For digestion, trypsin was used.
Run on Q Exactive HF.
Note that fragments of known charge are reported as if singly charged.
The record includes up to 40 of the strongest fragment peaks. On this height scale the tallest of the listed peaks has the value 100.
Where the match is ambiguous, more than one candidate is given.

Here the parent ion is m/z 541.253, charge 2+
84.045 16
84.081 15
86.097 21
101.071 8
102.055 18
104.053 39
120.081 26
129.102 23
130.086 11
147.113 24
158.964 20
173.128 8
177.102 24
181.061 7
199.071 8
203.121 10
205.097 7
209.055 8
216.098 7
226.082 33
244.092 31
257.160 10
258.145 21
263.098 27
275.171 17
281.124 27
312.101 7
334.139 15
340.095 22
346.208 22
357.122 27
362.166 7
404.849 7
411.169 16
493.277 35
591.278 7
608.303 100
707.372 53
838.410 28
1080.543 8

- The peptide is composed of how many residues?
  9 residues in total.

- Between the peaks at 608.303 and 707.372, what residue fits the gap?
  Between the peaks lies a gap of 99.069, matching valine (V), for which the residue mass is 99.068.

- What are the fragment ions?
  y1 = 147.113; y2 = 275.171; y3 = 346.208; y4 = 493.277; y5 = 608.303; y6 = 707.372; y7 = 838.410; b2 = 244.092; y1-H2O = 129.102; y1-NH3 = 130.086; y2-H2O = 257.160; y2-NH3 = 258.145; y5-NH3 = 591.278; b2-H2O = 226.082; b3-H2O = 357.122; a1 = 102.055; a2 = 216.098; int. DFA = 334.139; immonium E-H2O = 84.045; immonium K-NH3 = 84.081; immonium Q = 101.071; immonium M = 104.053; immonium F = 120.081

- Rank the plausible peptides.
  ENMVDFAQK
ID confidence: 99%